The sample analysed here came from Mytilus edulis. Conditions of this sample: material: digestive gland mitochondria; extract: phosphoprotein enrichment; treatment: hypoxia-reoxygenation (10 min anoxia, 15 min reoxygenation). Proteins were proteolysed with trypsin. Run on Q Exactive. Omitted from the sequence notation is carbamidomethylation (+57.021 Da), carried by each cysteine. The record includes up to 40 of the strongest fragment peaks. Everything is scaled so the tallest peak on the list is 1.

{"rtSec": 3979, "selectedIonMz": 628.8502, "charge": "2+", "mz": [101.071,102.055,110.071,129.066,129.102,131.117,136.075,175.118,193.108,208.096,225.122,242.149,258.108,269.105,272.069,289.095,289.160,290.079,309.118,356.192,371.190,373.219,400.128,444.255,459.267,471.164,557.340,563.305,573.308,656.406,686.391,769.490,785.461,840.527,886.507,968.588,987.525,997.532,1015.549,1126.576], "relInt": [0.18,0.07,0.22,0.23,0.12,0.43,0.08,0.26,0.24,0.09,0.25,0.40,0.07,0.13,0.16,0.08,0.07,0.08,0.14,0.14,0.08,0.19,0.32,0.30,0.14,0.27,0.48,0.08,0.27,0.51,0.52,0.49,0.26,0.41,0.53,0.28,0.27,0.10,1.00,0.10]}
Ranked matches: {"LQETVLNGINR": 0.99}
Mods: none
Precursor mass error: -2.1 ppm
Bonds covered: 8 of 10
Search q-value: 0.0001
Order taken from the database: L1-Q2, G8-I9
Matched peaks:
101.071 immonium Q
102.055 immonium E
175.118 y1
225.122 b2-NH3
242.149 b2
258.108 internal QE
289.160 y2
371.190 b3
459.267 y4
563.305 y10-H2O^2
573.308 y5
686.391 y6
785.461 y7
886.507 y8
997.532 y9-H2O
1015.549 y9
1126.576 y10-NH3
Another precursor seems to contribute: ECQALVLAPTR/2 at m/z 629.33, with b2 290.079, y3 373.219, y4 444.255, y5 557.340, y6 656.406, y7 769.490, y8 840.527, y9 968.588